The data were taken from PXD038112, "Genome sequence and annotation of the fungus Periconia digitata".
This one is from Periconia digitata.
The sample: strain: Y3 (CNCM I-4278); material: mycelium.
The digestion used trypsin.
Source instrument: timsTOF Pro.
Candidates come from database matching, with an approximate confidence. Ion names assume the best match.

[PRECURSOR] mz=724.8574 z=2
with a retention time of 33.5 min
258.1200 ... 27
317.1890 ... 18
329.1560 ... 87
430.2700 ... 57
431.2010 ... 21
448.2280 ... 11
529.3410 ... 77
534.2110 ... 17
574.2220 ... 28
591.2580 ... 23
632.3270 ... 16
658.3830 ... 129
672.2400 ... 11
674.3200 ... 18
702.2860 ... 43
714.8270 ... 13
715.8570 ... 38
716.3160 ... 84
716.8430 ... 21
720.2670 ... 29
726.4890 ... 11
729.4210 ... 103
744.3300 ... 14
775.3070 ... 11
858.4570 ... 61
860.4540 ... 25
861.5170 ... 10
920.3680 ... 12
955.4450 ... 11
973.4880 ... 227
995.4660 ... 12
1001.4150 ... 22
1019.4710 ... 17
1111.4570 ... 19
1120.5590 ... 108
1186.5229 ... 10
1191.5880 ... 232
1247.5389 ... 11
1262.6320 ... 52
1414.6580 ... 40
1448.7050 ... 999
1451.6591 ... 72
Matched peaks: 258.12: b2 | 317.19: y3 | 329.16: b3 | 430.27: y4 | 529.34: y5 | 591.26: b5 | 658.38: y6 | 702.29: b6-H2O | 715.86: precursor-H2O 2+ | 729.42: y7 | 858.46: y8 | 920.37: b8 | 973.49: y9 | 1001.42: b9-H2O | 1120.56: y10 | 1191.59: y11 | 1262.63: y12 | 1448.71: precursor
Proposed peptide: WAAFDEAEVIAAR
Estimated confidence: very strong
Modifications: none; Molecular formula: C66H97N17O20; Monoisotopic mass: 1447.7096 Da; Precursor error: -6.4 ppm; Bonds covered: 10 of 12; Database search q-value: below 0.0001; Source protein: ER membrane protein complex subunit 2 (PDIGIT_LOCUS14661, A0A9W4XRE0); Protein positions: 302-314; Species: Periconia digitata